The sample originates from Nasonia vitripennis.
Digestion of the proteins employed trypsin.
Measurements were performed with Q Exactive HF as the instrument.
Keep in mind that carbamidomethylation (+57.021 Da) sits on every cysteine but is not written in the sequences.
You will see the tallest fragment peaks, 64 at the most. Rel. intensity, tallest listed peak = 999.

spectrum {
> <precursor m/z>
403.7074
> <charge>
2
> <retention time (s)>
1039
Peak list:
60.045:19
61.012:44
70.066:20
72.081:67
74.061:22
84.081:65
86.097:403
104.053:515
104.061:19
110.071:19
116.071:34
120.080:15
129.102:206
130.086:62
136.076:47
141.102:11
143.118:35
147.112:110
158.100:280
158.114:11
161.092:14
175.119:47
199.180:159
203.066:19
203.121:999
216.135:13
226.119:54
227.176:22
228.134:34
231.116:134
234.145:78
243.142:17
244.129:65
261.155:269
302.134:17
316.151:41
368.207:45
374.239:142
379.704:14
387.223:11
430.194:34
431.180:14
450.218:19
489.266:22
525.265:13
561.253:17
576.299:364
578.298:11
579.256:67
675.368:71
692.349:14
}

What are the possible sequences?
MVSDINK - firm

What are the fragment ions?
y1 147.112 | y2 261.155 | y3 374.239 | y4 489.266 | y5 576.299 | y6 675.368 | b2 231.116 | y1-H2O 129.102 | y1-NH3 130.086 | y2-NH3 244.129 | a2 203.121 | int SD 203.066 | int IN 228.134 | int VSD 302.134 | int SDI 316.151 | int SDIN 430.194 | imm. S 60.045 | imm. V 72.081 | imm. K-NH3 84.081 | imm. L/I 86.097 | imm. M 104.053

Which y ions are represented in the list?
y1, y2, y3, y4, y5 and y6.

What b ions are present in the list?
b2.